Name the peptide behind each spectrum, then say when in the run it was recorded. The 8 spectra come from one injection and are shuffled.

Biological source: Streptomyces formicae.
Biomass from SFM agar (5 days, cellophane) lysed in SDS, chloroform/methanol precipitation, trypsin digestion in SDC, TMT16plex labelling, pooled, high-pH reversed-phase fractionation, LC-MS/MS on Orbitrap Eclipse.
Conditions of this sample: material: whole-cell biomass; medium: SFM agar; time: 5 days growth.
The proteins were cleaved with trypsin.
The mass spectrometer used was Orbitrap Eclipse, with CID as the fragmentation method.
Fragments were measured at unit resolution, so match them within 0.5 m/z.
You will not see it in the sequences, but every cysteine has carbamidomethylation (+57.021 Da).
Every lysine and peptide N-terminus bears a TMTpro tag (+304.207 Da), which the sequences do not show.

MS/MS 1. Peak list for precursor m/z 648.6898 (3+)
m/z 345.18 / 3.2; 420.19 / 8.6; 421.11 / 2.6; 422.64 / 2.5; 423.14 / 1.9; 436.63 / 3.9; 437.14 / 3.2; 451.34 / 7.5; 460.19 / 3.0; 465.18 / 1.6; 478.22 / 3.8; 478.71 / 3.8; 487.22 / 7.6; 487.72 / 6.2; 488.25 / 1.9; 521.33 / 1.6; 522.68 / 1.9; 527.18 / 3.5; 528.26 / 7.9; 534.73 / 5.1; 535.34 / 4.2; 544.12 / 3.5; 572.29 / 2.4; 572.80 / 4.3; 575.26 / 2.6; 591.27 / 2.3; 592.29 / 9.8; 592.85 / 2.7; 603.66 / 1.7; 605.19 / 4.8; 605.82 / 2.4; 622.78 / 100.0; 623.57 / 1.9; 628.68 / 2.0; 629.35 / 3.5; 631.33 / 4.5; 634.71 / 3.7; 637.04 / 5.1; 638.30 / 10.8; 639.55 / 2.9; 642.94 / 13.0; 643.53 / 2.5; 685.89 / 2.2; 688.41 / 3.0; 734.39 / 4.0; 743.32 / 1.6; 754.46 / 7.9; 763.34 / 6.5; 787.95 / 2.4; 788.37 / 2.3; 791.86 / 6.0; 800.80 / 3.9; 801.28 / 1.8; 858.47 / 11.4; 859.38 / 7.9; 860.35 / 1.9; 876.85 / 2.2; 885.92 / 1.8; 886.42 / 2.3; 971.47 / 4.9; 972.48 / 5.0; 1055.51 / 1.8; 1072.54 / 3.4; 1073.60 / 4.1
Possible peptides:
1) DAFPHTIGLLDDAVR [99%]
Peak identities:
m/z 345.18 / 3.2 y3; 420.19 / 8.6 b1; 421.11 / 2.6 b1 isotope; 422.64 / 2.5 ?; 423.14 / 1.9 ?; 436.63 / 3.9 ?; 437.14 / 3.2 ?; 451.34 / 7.5 ?; 460.19 / 3.0 y4; 465.18 / 1.6 ?; 478.22 / 3.8 ?; 478.71 / 3.8 ?; 487.22 / 7.6 ?; 487.72 / 6.2 ?; 488.25 / 1.9 ?; 521.33 / 1.6 ?; 522.68 / 1.9 ?; 527.18 / 3.5 ?; 528.26 / 7.9 ?; 534.73 / 5.1 ?; 535.34 / 4.2 ?; 544.12 / 3.5 ?; 572.29 / 2.4 b8^2; 572.80 / 4.3 ?; 575.26 / 2.6 y5; 591.27 / 2.3 ?; 592.29 / 9.8 ?; 592.85 / 2.7 ?; 603.66 / 1.7 ?; 605.19 / 4.8 ?; 605.82 / 2.4 ?; 622.78 / 100.0 ?; 623.57 / 1.9 ?; 628.68 / 2.0 ?; 629.35 / 3.5 ?; 631.33 / 4.5 ?; 634.71 / 3.7 ?; 637.04 / 5.1 ?; 638.30 / 10.8 b3; 639.55 / 2.9 ?; 642.94 / 13.0 parent-18^3; 643.53 / 2.5 ?; 685.89 / 2.2 ?; 688.41 / 3.0 y6; 734.39 / 4.0 ?; 743.32 / 1.6 ?; 754.46 / 7.9 ?; 763.34 / 6.5 ?; 787.95 / 2.4 ?; 788.37 / 2.3 ?; 791.86 / 6.0 ?; 800.80 / 3.9 ?; 801.28 / 1.8 ?; 858.47 / 11.4 y8; 859.38 / 7.9 y8 isotope; 860.35 / 1.9 ?; 876.85 / 2.2 ?; 885.92 / 1.8 ?; 886.42 / 2.3 ?; 971.47 / 4.9 y9; 972.48 / 5.0 ?; 1055.51 / 1.8 ?; 1072.54 / 3.4 y10; 1073.60 / 4.1 ?
RT: 81.8 min

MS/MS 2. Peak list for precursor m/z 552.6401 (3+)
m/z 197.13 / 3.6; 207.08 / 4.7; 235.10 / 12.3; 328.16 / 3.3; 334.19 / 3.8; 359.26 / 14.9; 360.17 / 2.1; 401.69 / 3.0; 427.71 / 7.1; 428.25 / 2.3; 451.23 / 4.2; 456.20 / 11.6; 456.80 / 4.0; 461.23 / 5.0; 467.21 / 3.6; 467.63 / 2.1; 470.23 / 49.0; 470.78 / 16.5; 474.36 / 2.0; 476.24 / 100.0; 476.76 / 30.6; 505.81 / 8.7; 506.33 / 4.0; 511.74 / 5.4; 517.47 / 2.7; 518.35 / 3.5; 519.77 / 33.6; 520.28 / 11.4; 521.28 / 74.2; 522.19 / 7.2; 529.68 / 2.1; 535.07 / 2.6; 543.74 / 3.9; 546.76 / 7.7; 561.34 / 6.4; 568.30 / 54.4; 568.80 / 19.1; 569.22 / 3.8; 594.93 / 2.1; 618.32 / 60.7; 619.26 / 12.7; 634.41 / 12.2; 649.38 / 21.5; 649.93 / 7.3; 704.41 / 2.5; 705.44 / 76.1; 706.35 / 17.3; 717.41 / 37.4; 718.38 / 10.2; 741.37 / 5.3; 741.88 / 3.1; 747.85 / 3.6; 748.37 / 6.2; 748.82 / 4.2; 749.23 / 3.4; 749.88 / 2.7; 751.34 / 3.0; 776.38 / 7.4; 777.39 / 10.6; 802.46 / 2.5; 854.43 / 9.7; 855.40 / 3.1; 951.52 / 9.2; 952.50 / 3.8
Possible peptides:
1) TDLAPHVGSDLAR [99%]
Peak identities:
m/z 197.13 / 3.6 ?; 207.08 / 4.7 ?; 235.10 / 12.3 ?; 328.16 / 3.3 ?; 334.19 / 3.8 ?; 359.26 / 14.9 y3; 360.17 / 2.1 y3 isotope; 401.69 / 3.0 ?; 427.71 / 7.1 y8^2; 428.25 / 2.3 ?; 451.23 / 4.2 ?; 456.20 / 11.6 y4-18; 456.80 / 4.0 ?; 461.23 / 5.0 ?; 467.21 / 3.6 ?; 467.63 / 2.1 ?; 470.23 / 49.0 b6^2; 470.78 / 16.5 ?; 474.36 / 2.0 y4; 476.24 / 100.0 y9^2; 476.76 / 30.6 ?; 505.81 / 8.7 ?; 506.33 / 4.0 ?; 511.74 / 5.4 y10^2; 517.47 / 2.7 ?; 518.35 / 3.5 ?; 519.77 / 33.6 b7^2; 520.28 / 11.4 ?; 521.28 / 74.2 b2; 522.19 / 7.2 b2 isotope; 529.68 / 2.1 ?; 535.07 / 2.6 ?; 543.74 / 3.9 ?; 546.76 / 7.7 ?; 561.34 / 6.4 y5; 568.30 / 54.4 y11^2; 568.80 / 19.1 ?; 569.22 / 3.8 ?; 594.93 / 2.1 ?; 618.32 / 60.7 y6; 619.26 / 12.7 y6 isotope; 634.41 / 12.2 b3; 649.38 / 21.5 b10^2; 649.93 / 7.3 ?; 704.41 / 2.5 ?; 705.44 / 76.1 b4; 706.35 / 17.3 b4 isotope; 717.41 / 37.4 y7; 718.38 / 10.2 y7 isotope; 741.37 / 5.3 b12^2; 741.88 / 3.1 ?; 747.85 / 3.6 ?; 748.37 / 6.2 ?; 748.82 / 4.2 ?; 749.23 / 3.4 ?; 749.88 / 2.7 ?; 751.34 / 3.0 ?; 776.38 / 7.4 ?; 777.39 / 10.6 ?; 802.46 / 2.5 b5; 854.43 / 9.7 y8; 855.40 / 3.1 y8 isotope; 951.52 / 9.2 y9; 952.50 / 3.8 y9 isotope
RT: 56.2 min

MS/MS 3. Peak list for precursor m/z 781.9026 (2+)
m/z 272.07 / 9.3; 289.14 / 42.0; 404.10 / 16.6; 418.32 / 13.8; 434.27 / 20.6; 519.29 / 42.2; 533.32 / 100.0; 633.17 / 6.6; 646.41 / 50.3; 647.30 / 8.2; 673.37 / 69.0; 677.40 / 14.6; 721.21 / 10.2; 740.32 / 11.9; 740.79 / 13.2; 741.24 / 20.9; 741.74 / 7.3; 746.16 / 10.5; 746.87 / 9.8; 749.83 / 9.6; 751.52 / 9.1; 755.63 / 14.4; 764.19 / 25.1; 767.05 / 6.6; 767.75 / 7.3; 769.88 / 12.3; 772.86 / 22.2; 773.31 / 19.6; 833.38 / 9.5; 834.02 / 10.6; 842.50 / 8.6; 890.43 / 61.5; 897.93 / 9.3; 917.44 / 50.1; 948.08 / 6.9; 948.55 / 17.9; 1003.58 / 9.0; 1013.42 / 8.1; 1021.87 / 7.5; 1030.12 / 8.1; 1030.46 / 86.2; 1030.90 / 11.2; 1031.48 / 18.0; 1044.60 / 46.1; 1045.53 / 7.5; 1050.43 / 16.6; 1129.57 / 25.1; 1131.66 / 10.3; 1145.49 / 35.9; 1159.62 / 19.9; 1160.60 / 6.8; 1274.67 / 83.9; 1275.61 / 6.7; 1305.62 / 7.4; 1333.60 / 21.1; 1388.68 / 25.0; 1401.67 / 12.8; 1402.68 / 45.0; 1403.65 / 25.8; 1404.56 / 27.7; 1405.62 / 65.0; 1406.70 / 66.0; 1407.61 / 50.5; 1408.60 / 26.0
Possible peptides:
1) LDLPVSDDDNR [99%]
Peak identities:
m/z 272.07 / 9.3 y2-17; 289.14 / 42.0 y2; 404.10 / 16.6 y3; 418.32 / 13.8 b1; 434.27 / 20.6 ?; 519.29 / 42.2 y4; 533.32 / 100.0 b2; 633.17 / 6.6 ?; 646.41 / 50.3 b3; 647.30 / 8.2 b3 isotope; 673.37 / 69.0 ?; 677.40 / 14.6 ?; 721.21 / 10.2 y6; 740.32 / 11.9 ?; 740.79 / 13.2 ?; 741.24 / 20.9 ?; 741.74 / 7.3 ?; 746.16 / 10.5 ?; 746.87 / 9.8 ?; 749.83 / 9.6 ?; 751.52 / 9.1 ?; 755.63 / 14.4 ?; 764.19 / 25.1 ?; 767.05 / 6.6 ?; 767.75 / 7.3 ?; 769.88 / 12.3 ?; 772.86 / 22.2 parent-18^2; 773.31 / 19.6 ?; 833.38 / 9.5 ?; 834.02 / 10.6 ?; 842.50 / 8.6 b5; 890.43 / 61.5 ?; 897.93 / 9.3 ?; 917.44 / 50.1 y8; 948.08 / 6.9 ?; 948.55 / 17.9 ?; 1003.58 / 9.0 ?; 1013.42 / 8.1 y9-17; 1021.87 / 7.5 ?; 1030.12 / 8.1 ?; 1030.46 / 86.2 y9; 1030.90 / 11.2 ?; 1031.48 / 18.0 ?; 1044.60 / 46.1 b7; 1045.53 / 7.5 b7 isotope; 1050.43 / 16.6 ?; 1129.57 / 25.1 ?; 1131.66 / 10.3 a8; 1145.49 / 35.9 y10; 1159.62 / 19.9 b8; 1160.60 / 6.8 b8 isotope; 1274.67 / 83.9 b9; 1275.61 / 6.7 b9 isotope; 1305.62 / 7.4 ?; 1333.60 / 21.1 ?; 1388.68 / 25.0 b10; 1401.67 / 12.8 ?; 1402.68 / 45.0 ?; 1403.65 / 25.8 ?; 1404.56 / 27.7 ?; 1405.62 / 65.0 ?; 1406.70 / 66.0 ?; 1407.61 / 50.5 ?; 1408.60 / 26.0 ?
RT: 65.4 min

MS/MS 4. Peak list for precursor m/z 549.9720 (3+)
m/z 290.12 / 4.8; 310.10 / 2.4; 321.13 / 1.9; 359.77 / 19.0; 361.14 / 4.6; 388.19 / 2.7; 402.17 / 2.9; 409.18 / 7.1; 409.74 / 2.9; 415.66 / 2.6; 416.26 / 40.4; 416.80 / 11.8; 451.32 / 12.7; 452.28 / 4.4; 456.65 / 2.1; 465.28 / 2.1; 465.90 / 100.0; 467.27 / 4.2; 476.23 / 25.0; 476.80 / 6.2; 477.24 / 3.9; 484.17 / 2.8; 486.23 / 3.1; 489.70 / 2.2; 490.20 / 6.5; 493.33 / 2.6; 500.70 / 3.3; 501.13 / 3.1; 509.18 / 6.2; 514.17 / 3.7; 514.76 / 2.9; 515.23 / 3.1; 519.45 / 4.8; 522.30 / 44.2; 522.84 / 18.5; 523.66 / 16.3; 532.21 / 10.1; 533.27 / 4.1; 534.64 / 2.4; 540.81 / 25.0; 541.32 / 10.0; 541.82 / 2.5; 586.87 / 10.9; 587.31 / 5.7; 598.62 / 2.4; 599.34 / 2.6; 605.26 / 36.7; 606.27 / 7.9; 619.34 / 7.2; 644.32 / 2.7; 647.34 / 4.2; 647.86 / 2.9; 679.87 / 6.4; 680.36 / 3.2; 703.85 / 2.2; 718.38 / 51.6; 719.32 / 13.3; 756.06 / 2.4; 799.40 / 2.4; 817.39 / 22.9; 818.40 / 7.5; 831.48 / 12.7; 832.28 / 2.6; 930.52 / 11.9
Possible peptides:
1) WQVIVLEDADR [99%]
Peak identities:
m/z 290.12 / 4.8 y2; 310.10 / 2.4 ?; 321.13 / 1.9 ?; 359.77 / 19.0 y6^2; 361.14 / 4.6 y3; 388.19 / 2.7 ?; 402.17 / 2.9 ?; 409.18 / 7.1 y7^2; 409.74 / 2.9 ?; 415.66 / 2.6 ?; 416.26 / 40.4 b4^2; 416.80 / 11.8 ?; 451.32 / 12.7 ?; 452.28 / 4.4 ?; 456.65 / 2.1 ?; 465.28 / 2.1 ?; 465.90 / 100.0 y8^2 or b5^2; 467.27 / 4.2 ?; 476.23 / 25.0 y4; 476.80 / 6.2 ?; 477.24 / 3.9 ?; 484.17 / 2.8 ?; 486.23 / 3.1 ?; 489.70 / 2.2 ?; 490.20 / 6.5 ?; 493.33 / 2.6 ?; 500.70 / 3.3 ?; 501.13 / 3.1 ?; 509.18 / 6.2 ?; 514.17 / 3.7 ?; 514.76 / 2.9 ?; 515.23 / 3.1 ?; 519.45 / 4.8 ?; 522.30 / 44.2 b6^2; 522.84 / 18.5 ?; 523.66 / 16.3 ?; 532.21 / 10.1 ?; 533.27 / 4.1 ?; 534.64 / 2.4 ?; 540.81 / 25.0 ?; 541.32 / 10.0 ?; 541.82 / 2.5 ?; 586.87 / 10.9 b7^2; 587.31 / 5.7 ?; 598.62 / 2.4 ?; 599.34 / 2.6 ?; 605.26 / 36.7 y5; 606.27 / 7.9 y5 isotope; 619.34 / 7.2 b2; 644.32 / 2.7 ?; 647.34 / 4.2 ?; 647.86 / 2.9 ?; 679.87 / 6.4 ?; 680.36 / 3.2 ?; 703.85 / 2.2 ?; 718.38 / 51.6 b3 or y6; 719.32 / 13.3 ?; 756.06 / 2.4 ?; 799.40 / 2.4 ?; 817.39 / 22.9 y7; 818.40 / 7.5 y7 isotope; 831.48 / 12.7 b4; 832.28 / 2.6 ?; 930.52 / 11.9 y8 or b5
RT: 87.7 min

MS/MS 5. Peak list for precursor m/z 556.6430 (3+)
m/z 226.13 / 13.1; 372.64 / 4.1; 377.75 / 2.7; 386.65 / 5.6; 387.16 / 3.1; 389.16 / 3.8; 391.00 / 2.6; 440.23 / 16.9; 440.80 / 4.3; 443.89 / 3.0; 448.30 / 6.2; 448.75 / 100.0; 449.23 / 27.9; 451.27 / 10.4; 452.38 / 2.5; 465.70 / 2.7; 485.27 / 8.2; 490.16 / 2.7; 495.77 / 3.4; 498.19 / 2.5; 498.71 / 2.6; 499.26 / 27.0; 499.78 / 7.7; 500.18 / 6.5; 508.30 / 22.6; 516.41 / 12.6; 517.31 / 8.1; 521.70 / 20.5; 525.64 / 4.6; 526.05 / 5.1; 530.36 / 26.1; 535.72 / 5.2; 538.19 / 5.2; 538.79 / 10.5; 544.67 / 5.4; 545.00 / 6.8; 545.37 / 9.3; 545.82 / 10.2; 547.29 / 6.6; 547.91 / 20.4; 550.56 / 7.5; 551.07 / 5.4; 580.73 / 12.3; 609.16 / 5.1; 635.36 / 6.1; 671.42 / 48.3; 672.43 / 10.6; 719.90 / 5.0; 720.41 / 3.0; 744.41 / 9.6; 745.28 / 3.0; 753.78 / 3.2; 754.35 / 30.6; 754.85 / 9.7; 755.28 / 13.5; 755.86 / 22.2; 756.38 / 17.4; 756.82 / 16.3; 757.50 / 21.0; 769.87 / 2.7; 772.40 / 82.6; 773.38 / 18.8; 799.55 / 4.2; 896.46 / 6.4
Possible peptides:
1) WGSHPQYGK [99%]
Peak identities:
m/z 226.13 / 13.1 y1^2; 372.64 / 4.1 ?; 377.75 / 2.7 ?; 386.65 / 5.6 b4^2; 387.16 / 3.1 ?; 389.16 / 3.8 ?; 391.00 / 2.6 ?; 440.23 / 16.9 ?; 440.80 / 4.3 ?; 443.89 / 3.0 ?; 448.30 / 6.2 ?; 448.75 / 100.0 y5^2; 449.23 / 27.9 ?; 451.27 / 10.4 y1; 452.38 / 2.5 y1 isotope; 465.70 / 2.7 ?; 485.27 / 8.2 ?; 490.16 / 2.7 ?; 495.77 / 3.4 ?; 498.19 / 2.5 ?; 498.71 / 2.6 ?; 499.26 / 27.0 b6^2; 499.78 / 7.7 ?; 500.18 / 6.5 ?; 508.30 / 22.6 y2; 516.41 / 12.6 ?; 517.31 / 8.1 ?; 521.70 / 20.5 ?; 525.64 / 4.6 ?; 526.05 / 5.1 ?; 530.36 / 26.1 b2-18; 535.72 / 5.2 ?; 538.19 / 5.2 ?; 538.79 / 10.5 ?; 544.67 / 5.4 ?; 545.00 / 6.8 ?; 545.37 / 9.3 ?; 545.82 / 10.2 ?; 547.29 / 6.6 ?; 547.91 / 20.4 ?; 550.56 / 7.5 ?; 551.07 / 5.4 ?; 580.73 / 12.3 ?; 609.16 / 5.1 ?; 635.36 / 6.1 b3; 671.42 / 48.3 y3; 672.43 / 10.6 y3 isotope; 719.90 / 5.0 ?; 720.41 / 3.0 ?; 744.41 / 9.6 ?; 745.28 / 3.0 ?; 753.78 / 3.2 ?; 754.35 / 30.6 b4-18; 754.85 / 9.7 ?; 755.28 / 13.5 ?; 755.86 / 22.2 ?; 756.38 / 17.4 ?; 756.82 / 16.3 ?; 757.50 / 21.0 ?; 769.87 / 2.7 ?; 772.40 / 82.6 b4; 773.38 / 18.8 b4 isotope; 799.55 / 4.2 y4; 896.46 / 6.4 y5
RT: 52.6 min

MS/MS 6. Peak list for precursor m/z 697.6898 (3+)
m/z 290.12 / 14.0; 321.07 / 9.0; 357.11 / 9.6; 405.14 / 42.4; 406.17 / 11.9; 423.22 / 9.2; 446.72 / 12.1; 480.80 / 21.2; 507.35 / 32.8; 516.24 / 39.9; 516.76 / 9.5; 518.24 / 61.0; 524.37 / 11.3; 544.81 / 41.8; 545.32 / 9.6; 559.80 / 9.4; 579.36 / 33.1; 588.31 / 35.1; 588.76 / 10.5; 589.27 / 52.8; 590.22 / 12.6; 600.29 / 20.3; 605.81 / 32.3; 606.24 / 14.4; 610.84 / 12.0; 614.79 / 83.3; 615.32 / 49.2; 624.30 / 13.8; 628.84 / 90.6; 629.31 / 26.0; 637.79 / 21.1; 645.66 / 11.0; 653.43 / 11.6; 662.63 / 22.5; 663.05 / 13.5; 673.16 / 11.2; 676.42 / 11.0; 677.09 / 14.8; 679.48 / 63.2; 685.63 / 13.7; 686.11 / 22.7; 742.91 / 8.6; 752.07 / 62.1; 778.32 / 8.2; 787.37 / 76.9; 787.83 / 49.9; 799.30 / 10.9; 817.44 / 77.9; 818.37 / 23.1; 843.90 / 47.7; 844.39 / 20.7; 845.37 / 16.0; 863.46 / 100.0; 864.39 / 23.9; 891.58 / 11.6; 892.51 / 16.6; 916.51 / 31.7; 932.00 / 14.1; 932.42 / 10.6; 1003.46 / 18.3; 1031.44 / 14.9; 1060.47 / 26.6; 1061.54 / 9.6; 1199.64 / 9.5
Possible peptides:
1) TTPSGDPAGSVDLALDDR [99%]
Peak identities:
m/z 290.12 / 14.0 y2; 321.07 / 9.0 ?; 357.11 / 9.6 ?; 405.14 / 42.4 y3; 406.17 / 11.9 ?; 423.22 / 9.2 ?; 446.72 / 12.1 ?; 480.80 / 21.2 ?; 507.35 / 32.8 b2; 516.24 / 39.9 ?; 516.76 / 9.5 ?; 518.24 / 61.0 y4; 524.37 / 11.3 ?; 544.81 / 41.8 b9^2; 545.32 / 9.6 ?; 559.80 / 9.4 ?; 579.36 / 33.1 b10-18^2; 588.31 / 35.1 b10^2; 588.76 / 10.5 ?; 589.27 / 52.8 y5; 590.22 / 12.6 y5 isotope; 600.29 / 20.3 ?; 605.81 / 32.3 ?; 606.24 / 14.4 ?; 610.84 / 12.0 ?; 614.79 / 83.3 y12^2; 615.32 / 49.2 ?; 624.30 / 13.8 ?; 628.84 / 90.6 b11-18^2; 629.31 / 26.0 ?; 637.79 / 21.1 b11^2; 645.66 / 11.0 ?; 653.43 / 11.6 ?; 662.63 / 22.5 ?; 663.05 / 13.5 ?; 673.16 / 11.2 ?; 676.42 / 11.0 ?; 677.09 / 14.8 ?; 679.48 / 63.2 ?; 685.63 / 13.7 ?; 686.11 / 22.7 ?; 742.91 / 8.6 b13-18^2; 752.07 / 62.1 b13^2; 778.32 / 8.2 ?; 787.37 / 76.9 b14^2; 787.83 / 49.9 ?; 799.30 / 10.9 ?; 817.44 / 77.9 y7; 818.37 / 23.1 y7 isotope; 843.90 / 47.7 b15^2 or y17^2; 844.39 / 20.7 ?; 845.37 / 16.0 ?; 863.46 / 100.0 b6; 864.39 / 23.9 b6 isotope; 891.58 / 11.6 ?; 892.51 / 16.6 b16-18^2; 916.51 / 31.7 y8; 932.00 / 14.1 ?; 932.42 / 10.6 ?; 1003.46 / 18.3 y9; 1031.44 / 14.9 b8; 1060.47 / 26.6 y10; 1061.54 / 9.6 y10 isotope; 1199.64 / 9.5 ?
RT: 64.9 min

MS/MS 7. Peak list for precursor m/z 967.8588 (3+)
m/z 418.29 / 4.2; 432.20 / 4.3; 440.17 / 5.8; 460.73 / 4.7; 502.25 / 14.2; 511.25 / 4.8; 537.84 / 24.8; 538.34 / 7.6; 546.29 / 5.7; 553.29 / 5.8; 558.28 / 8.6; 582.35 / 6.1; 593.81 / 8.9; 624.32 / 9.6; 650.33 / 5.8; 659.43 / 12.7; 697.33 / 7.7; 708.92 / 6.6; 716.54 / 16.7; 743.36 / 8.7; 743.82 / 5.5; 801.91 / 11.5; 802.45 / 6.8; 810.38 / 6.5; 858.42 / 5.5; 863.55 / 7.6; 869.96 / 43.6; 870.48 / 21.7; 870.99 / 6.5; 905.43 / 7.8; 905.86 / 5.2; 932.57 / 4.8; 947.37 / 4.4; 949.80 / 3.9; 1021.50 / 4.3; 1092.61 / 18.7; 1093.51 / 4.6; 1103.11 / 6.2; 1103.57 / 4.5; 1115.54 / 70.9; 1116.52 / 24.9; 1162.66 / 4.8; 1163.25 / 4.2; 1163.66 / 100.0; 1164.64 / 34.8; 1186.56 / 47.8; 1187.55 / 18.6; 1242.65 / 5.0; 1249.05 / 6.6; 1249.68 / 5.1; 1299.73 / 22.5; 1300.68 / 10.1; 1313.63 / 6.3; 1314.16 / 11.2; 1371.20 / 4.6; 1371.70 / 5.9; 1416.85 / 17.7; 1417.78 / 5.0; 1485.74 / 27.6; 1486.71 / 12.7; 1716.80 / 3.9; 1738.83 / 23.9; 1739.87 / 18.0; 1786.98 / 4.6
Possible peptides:
1) LAGLGFGTAAPGVWIAPAHLYEETR [99%]
Peak identities:
m/z 418.29 / 4.2 b1; 432.20 / 4.3 ?; 440.17 / 5.8 ?; 460.73 / 4.7 ?; 502.25 / 14.2 ?; 511.25 / 4.8 ?; 537.84 / 24.8 ?; 538.34 / 7.6 ?; 546.29 / 5.7 b3; 553.29 / 5.8 ?; 558.28 / 8.6 y9^2; 582.35 / 6.1 ?; 593.81 / 8.9 y10^2; 624.32 / 9.6 ?; 650.33 / 5.8 ?; 659.43 / 12.7 b4; 697.33 / 7.7 y5; 708.92 / 6.6 b13^2; 716.54 / 16.7 b5; 743.36 / 8.7 y12^2; 743.82 / 5.5 ?; 801.91 / 11.5 b14^2; 802.45 / 6.8 ?; 810.38 / 6.5 y6; 858.42 / 5.5 b15^2; 863.55 / 7.6 b6; 869.96 / 43.6 y15^2; 870.48 / 21.7 ?; 870.99 / 6.5 ?; 905.43 / 7.8 y16^2; 905.86 / 5.2 ?; 932.57 / 4.8 ?; 947.37 / 4.4 y7; 949.80 / 3.9 ?; 1021.50 / 4.3 b8; 1092.61 / 18.7 b9; 1093.51 / 4.6 ?; 1103.11 / 6.2 b20^2; 1103.57 / 4.5 ?; 1115.54 / 70.9 y9; 1116.52 / 24.9 y9 isotope; 1162.66 / 4.8 ?; 1163.25 / 4.2 ?; 1163.66 / 100.0 b10; 1164.64 / 34.8 b10 isotope; 1186.56 / 47.8 y10; 1187.55 / 18.6 y10 isotope; 1242.65 / 5.0 ?; 1249.05 / 6.6 ?; 1249.68 / 5.1 b22^2; 1299.73 / 22.5 y11 or b12-18; 1300.68 / 10.1 ?; 1313.63 / 6.3 ?; 1314.16 / 11.2 b23^2; 1371.20 / 4.6 ?; 1371.70 / 5.9 ?; 1416.85 / 17.7 b13; 1417.78 / 5.0 b13 isotope; 1485.74 / 27.6 y12; 1486.71 / 12.7 y12 isotope; 1716.80 / 3.9 ?; 1738.83 / 23.9 y15; 1739.87 / 18.0 y15 isotope; 1786.98 / 4.6 b16
RT: 96.4 min

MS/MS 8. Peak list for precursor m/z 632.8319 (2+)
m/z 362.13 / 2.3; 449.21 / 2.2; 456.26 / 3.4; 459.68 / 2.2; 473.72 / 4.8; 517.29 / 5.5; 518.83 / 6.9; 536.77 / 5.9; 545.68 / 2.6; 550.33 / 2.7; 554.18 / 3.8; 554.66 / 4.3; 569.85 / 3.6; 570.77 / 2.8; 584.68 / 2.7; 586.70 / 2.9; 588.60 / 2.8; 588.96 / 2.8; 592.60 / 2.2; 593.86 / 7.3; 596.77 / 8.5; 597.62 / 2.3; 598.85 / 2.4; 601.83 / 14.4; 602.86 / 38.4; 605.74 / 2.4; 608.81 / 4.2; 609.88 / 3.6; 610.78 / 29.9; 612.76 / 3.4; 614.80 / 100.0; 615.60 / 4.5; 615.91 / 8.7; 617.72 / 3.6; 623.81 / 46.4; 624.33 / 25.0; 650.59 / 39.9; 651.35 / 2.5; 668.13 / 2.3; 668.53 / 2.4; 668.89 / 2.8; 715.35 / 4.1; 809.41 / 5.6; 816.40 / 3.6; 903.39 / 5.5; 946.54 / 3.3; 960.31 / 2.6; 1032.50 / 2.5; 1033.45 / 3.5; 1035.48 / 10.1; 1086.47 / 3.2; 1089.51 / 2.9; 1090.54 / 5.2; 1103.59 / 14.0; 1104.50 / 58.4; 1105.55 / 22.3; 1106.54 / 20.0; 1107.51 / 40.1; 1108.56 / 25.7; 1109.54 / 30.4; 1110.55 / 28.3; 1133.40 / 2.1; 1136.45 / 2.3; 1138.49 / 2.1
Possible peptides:
1) GSTTGTHSGR [99%]
Peak identities:
m/z 362.13 / 2.3 b1; 449.21 / 2.2 b2; 456.26 / 3.4 y4; 459.68 / 2.2 ?; 473.72 / 4.8 ?; 517.29 / 5.5 ?; 518.83 / 6.9 ?; 536.77 / 5.9 ?; 545.68 / 2.6 ?; 550.33 / 2.7 b3; 554.18 / 3.8 ?; 554.66 / 4.3 ?; 569.85 / 3.6 ?; 570.77 / 2.8 ?; 584.68 / 2.7 ?; 586.70 / 2.9 ?; 588.60 / 2.8 ?; 588.96 / 2.8 ?; 592.60 / 2.2 ?; 593.86 / 7.3 ?; 596.77 / 8.5 ?; 597.62 / 2.3 ?; 598.85 / 2.4 ?; 601.83 / 14.4 ?; 602.86 / 38.4 ?; 605.74 / 2.4 ?; 608.81 / 4.2 ?; 609.88 / 3.6 ?; 610.78 / 29.9 ?; 612.76 / 3.4 ?; 614.80 / 100.0 ?; 615.60 / 4.5 ?; 615.91 / 8.7 ?; 617.72 / 3.6 ?; 623.81 / 46.4 parent-18^2; 624.33 / 25.0 ?; 650.59 / 39.9 ?; 651.35 / 2.5 ?; 668.13 / 2.3 ?; 668.53 / 2.4 ?; 668.89 / 2.8 ?; 715.35 / 4.1 y7; 809.41 / 5.6 b6; 816.40 / 3.6 y8; 903.39 / 5.5 y9; 946.54 / 3.3 b7; 960.31 / 2.6 ?; 1032.50 / 2.5 ?; 1033.45 / 3.5 b8; 1035.48 / 10.1 ?; 1086.47 / 3.2 ?; 1089.51 / 2.9 ?; 1090.54 / 5.2 b9; 1103.59 / 14.0 ?; 1104.50 / 58.4 ?; 1105.55 / 22.3 ?; 1106.54 / 20.0 ?; 1107.51 / 40.1 ?; 1108.56 / 25.7 ?; 1109.54 / 30.4 ?; 1110.55 / 28.3 ?; 1133.40 / 2.1 ?; 1136.45 / 2.3 ?; 1138.49 / 2.1 ?
RT: 19.1 min